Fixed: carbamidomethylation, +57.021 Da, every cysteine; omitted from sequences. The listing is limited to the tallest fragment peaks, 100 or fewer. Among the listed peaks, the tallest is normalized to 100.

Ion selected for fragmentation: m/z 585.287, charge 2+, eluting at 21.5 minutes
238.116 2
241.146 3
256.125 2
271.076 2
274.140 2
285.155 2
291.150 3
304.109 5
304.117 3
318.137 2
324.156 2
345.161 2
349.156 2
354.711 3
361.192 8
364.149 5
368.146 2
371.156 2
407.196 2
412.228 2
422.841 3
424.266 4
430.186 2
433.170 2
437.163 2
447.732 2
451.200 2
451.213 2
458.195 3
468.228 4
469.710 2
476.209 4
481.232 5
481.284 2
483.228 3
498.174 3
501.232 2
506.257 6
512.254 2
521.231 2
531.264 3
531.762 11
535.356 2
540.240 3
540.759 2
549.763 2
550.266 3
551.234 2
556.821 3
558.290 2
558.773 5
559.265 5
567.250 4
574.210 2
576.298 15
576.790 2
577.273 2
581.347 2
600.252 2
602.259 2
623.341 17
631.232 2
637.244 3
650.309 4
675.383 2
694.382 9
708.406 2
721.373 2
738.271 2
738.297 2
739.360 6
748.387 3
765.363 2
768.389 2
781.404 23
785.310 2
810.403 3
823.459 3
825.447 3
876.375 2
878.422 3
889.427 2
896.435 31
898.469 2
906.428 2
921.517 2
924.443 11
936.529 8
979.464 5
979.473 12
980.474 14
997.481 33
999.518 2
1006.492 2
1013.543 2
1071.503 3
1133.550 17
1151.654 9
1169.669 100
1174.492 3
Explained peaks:
* 623.341 = y5
* 694.382 = y6
* 781.404 = y7
* 896.435 = y8
* 997.481 = y9
* 549.763 = y10(2+)
* 274.140 = b3
* 878.422 = y8-18
* 979.473 = y9-18
* 980.474 = y9-17
* 540.759 = y10-18(2+)
* 256.125 = b3-18
* 371.156 = b4-18
* 458.195 = b5-18
* 364.149 = AYE internal
* 437.163 = DSAY internal
Shortlist:
1. ATTDSAYEALK, 0.99
Calculated monoisotopic mass: 1168.5612 Da | Intensity explained: 30% | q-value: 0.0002 | Taxon: Caulobacter vibrioides | Order not fixed by the main ion series: Y7-K11
Likely co-fragmented peptide: VFNAYATKDAA, 2+, precursor 585.79. Ions: y6 576.298, y7 739.360, y8 810.403, y9 924.443, y10 1071.503

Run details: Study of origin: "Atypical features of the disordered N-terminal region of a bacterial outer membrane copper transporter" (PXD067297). In terms of species, the sample is from Caulobacter vibrioides NA1000. The peptides result from digestion with trypsin. The peptides were measured on timsTOF Pro.